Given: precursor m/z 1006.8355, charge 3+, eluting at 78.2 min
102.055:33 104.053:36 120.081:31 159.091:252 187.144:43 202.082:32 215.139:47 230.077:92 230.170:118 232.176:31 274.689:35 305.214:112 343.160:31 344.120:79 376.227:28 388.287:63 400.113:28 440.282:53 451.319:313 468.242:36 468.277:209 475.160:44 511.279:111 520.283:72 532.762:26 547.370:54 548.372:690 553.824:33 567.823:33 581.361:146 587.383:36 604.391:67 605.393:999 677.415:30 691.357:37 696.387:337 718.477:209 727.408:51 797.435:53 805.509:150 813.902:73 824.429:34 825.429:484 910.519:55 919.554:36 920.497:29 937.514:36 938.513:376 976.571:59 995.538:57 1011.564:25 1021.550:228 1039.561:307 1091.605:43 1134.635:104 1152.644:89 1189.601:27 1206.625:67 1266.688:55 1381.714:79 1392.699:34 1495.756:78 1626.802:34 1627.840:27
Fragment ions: 451.319 = y_1+, 548.372 = y_2+, 274.689 = y_2++, 605.393 = y_3+, 718.477 = y_4+, 805.509 = y_5+, 919.554 = y_6+, 976.571 = y_7+, 1091.605 = y_8+, 1206.625 = y_9+, 1392.699 = y_10+, 468.277 = b_1+, 581.361 = b_2+, 696.387 = b_3+, 825.429 = b_4+, 938.513 = b_5+, 1039.561 = b_6+, 1152.644 = b_7+, 1266.688 = b_8+, 1381.714 = b_9+, 1495.756 = b_10+, 1626.802 = b_11+, 587.383 = y_3-H2O+, 1189.601 = y_9-NH3+, 920.497 = b_5-H2O+, 1021.550 = b_6-H2O+, 1134.635 = b_7-H2O+, 440.282 = a_1+, 797.435 = a_4+, 910.519 = a_5+, 1011.564 = a_6+, 187.144 = internal LT-CO, 202.082 = internal NS, 215.139 = internal LT, 230.077 = internal ND, 343.160 = internal LND, 344.120 = internal NDN, 475.160 = internal NDNM, 102.055 = imm E, 104.053 = imm M, 159.091 = imm W, 305.214 = cleaved tag
Candidate: (tmtpro)-YLDELTLNDNMWDDGNSLGPK(tmtpro)
Reliability: 99%
Modified residues: a TMTpro tag on the N-terminus and a TMTpro tag on K21; Formula: C120[13C]14H206N28[15N]4O44S; Intensity explained: 85%; Cleavages seen: 20 of 20

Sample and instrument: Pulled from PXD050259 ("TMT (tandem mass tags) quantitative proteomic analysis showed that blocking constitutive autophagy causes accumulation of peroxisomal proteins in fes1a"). The biological material was derived from Arabidopsis thaliana. Conditions of this sample: material: seedlings; medium: MS solid medium. Proteins were cut into peptides with trypsin. Instrument: Q Exactive HF, HCD.